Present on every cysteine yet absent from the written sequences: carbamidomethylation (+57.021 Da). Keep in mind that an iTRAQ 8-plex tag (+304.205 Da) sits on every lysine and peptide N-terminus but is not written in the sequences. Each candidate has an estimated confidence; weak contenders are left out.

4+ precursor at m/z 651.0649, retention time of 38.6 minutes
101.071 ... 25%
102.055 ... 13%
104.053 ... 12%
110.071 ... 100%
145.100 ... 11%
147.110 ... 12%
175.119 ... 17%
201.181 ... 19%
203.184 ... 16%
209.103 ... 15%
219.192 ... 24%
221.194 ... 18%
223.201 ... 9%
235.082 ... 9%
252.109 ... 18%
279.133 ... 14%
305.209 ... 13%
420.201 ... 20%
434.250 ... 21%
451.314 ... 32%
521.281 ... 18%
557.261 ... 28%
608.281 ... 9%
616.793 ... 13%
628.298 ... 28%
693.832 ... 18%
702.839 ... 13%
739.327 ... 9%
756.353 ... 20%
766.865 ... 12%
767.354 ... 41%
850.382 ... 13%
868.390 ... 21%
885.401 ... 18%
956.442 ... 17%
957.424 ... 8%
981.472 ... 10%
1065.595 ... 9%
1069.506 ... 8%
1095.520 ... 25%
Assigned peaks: 175.119 = y1 +R, 420.201 = y3 +NM, 557.261 = y4 +H, 279.133 = y4++, 628.298 = y5 +A, 756.353 = y6 +Q, 885.401 = y7 +E, 956.442 = y8 +A, 1069.506 = y9 +L, 434.250 = b1 +E, 521.281 = b2 +S, 767.354 = b4 +MD, 868.390 = b5 +T, 981.472 = b6 +I, 1095.520 = b7 +N, 616.793 = b8++ +H, 702.839 = b10++ +AT, 766.865 = b11++ +Q, 739.327 = y6-NH3, 850.382 = b5-H2O, 608.281 = b8-NH3++, 693.832 = b10-H2O++, 209.103 = int HA, 252.109 = int NH, 101.071 = immonium Q, 102.055 = immonium E, 104.053 = immonium M, 110.071 = immonium H, 305.209 = intact tag
Potential peptides:
1) ESMDTINHATQLAEQAHNMR (almost certain, 99%)
Mods: only the fixed ones
Molecular formula: C99[13C]7H173N34[15N]O37S2
Precursor mass error: -2.8 ppm
Intensity explained: 78%
Cleavages seen: 16 of 19
Protein: Laminin subunit alpha-4 (LAMA4, A0A452FAG1)
Taxon: Capra hircus

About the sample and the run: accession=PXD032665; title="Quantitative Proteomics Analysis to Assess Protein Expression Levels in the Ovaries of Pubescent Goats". The biological material was derived from Capra hircus. The proteins underwent trypsin digestion. The spectra were recorded on Q Exactive HF.